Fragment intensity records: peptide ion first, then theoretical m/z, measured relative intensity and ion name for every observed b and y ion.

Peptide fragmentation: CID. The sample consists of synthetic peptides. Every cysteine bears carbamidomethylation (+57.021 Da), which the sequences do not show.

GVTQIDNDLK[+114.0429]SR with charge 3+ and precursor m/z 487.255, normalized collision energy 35
    157.10:0.040 b2
    252.65:0.030 y3²⁺
    258.14:0.020 b3
    262.15:0.090 y2
    309.19:0.060 y4²⁺
    366.70:0.040 y5²⁺
    386.20:0.020 b4
    423.73:0.140 y6²⁺
    481.24:0.620 y7²⁺
    499.29:0.030 b5
    504.29:0.170 y3
    537.78:0.240 y8²⁺
    599.81:0.020 b10²⁺
    601.81:0.120 y9²⁺
    614.31:0.070 b6
    617.37:0.060 y4
    643.32:0.040 b11²⁺
    652.33:1.000 y10²⁺
    732.40:0.010 y5
    843.38:0.020 b8

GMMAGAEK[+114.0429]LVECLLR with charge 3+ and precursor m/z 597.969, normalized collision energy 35
    175.12:0.030 y1
    189.07:0.050 b2
    201.15:0.020 y3²⁺
    281.16:0.010 y4²⁺
    288.20:0.080 y2
    320.11:0.110 b3
    345.68:0.060 y5²⁺
    391.15:0.120 b4
    395.22:0.210 y6²⁺
    401.29:0.070 y3
    445.70:0.030 b8²⁺
    448.17:0.030 b5
    451.76:0.050 y7²⁺
    502.24:0.260 b9²⁺
    519.21:0.080 b6
    551.77:0.250 b10²⁺
    561.32:0.270 y4
    572.83:0.110 y8²⁺
    616.29:0.070 b11²⁺
    637.35:0.090 y9²⁺
    648.25:0.040 b7
    672.87:0.110 y10²⁺
    690.36:0.460 y5
    696.31:0.030 b12²⁺
    701.38:0.640 y11²⁺
    736.90:1.000 y12²⁺
    752.85:0.110 b13²⁺
    789.43:0.200 y6
    802.42:0.930 y13²⁺
    809.39:0.100 b14²⁺
    890.39:0.030 b8
    902.51:0.040 y7
    1003.47:0.110 b9
    1102.54:0.030 b10

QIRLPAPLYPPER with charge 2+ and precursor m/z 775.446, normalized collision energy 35
    398.25:0.211 b3
    498.27:0.421 y4
    511.34:0.105 b4
    654.87:0.105 y11²⁺
    661.33:0.158 y5
    679.42:0.158 b6
    711.42:0.158 y12²⁺
    871.47:0.263 y7
    889.56:0.105 b8
    1039.56:1.000 y9
    1052.63:0.790 b9
    1152.64:0.421 y10
    1375.77:0.316 b12
    1421.83:0.158 y12

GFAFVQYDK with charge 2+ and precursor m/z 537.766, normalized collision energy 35
    205.10:0.330 b2
    262.14:0.060 y2
    276.13:0.350 b3
    277.13:0.030 y4²⁺
    400.20:0.010 y6²⁺
    423.20:0.280 b4
    425.20:0.280 y3
    435.72:0.260 y7²⁺
    509.26:0.040 y8²⁺
    522.27:0.350 b5
    553.26:0.450 y4
    650.33:0.160 b6
    652.33:0.760 y5
    799.40:0.930 y6
    813.39:0.080 b7
    870.44:1.000 y7
    928.42:0.120 b8

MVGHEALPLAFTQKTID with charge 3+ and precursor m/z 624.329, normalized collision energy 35
    247.13:0.045 y2
    288.14:0.011 b3
    348.18:0.011 y3
    353.19:0.023 y6²⁺
    418.21:0.080 b8²⁺
    426.73:0.068 y7²⁺
    462.25:0.034 y8²⁺
    474.75:0.057 b9²⁺
    476.27:0.057 y4
    510.27:0.239 b10²⁺
    518.79:0.023 y9²⁺
    554.24:0.034 b5
    567.31:0.045 y10²⁺
    583.80:0.182 b11²⁺
    604.33:0.102 y5
    634.33:0.068 b12²⁺
    659.37:0.023 y12²⁺
    698.36:0.125 b13²⁺
    705.38:0.114 y6
    723.90:0.011 y13²⁺
    738.36:0.091 b7
    762.41:0.125 b14²⁺
    792.43:0.023 y14²⁺
    812.93:0.932 b15²⁺
    820.94:0.011 y15²⁺
    835.41:0.045 b8
    852.45:0.250 y7
    869.47:1.000 b16²⁺
    870.47:0.477 y16²⁺
    923.48:0.023 y8
    948.50:0.057 b9
    1019.53:0.045 b10

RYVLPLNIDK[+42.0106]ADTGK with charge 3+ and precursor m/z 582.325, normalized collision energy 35
    204.13:0.050 y2
    266.67:0.010 b4²⁺
    305.18:0.140 y3
    315.19:0.200 b5²⁺
    331.18:0.050 y6²⁺
    371.73:0.080 b6²⁺
    388.69:0.120 y7²⁺
    419.24:0.050 b3
    420.21:0.260 y4
    428.76:0.400 b7²⁺
    445.23:0.280 y8²⁺
    485.30:0.850 b8²⁺
    491.25:0.360 y5
    502.26:0.330 y9²⁺
    532.32:0.560 b4
    542.81:0.120 b9²⁺
    607.32:0.140 y11²⁺
    627.86:0.490 b10²⁺
    629.38:0.020 b5
    661.35:0.260 y6
    663.38:0.290 b11²⁺
    663.87:0.130 y12²⁺
    713.40:0.010 y13²⁺
    720.90:0.230 b12²⁺
    742.46:0.360 b6
    771.42:0.170 b13²⁺
    776.38:1.000 y7
    799.93:0.080 b14²⁺
    856.50:0.540 b7
    889.46:0.270 y8
    969.59:0.090 b8
    1003.51:0.140 y9
    1084.61:0.030 b9

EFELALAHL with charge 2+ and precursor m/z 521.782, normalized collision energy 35
    227.14:0.020 y4²⁺
    269.16:0.150 y2
    277.12:0.040 b2
    319.21:0.020 y6²⁺
    340.20:0.510 y3
    383.73:0.030 y7²⁺
    406.16:0.060 b3
    453.28:1.000 y4
    456.23:0.220 b8²⁺
    457.26:0.040 y8²⁺
    590.28:0.060 b5
    637.40:0.170 y6
    703.37:0.050 b6
    766.45:0.110 y7
    774.40:0.030 b7
    911.46:0.050 b8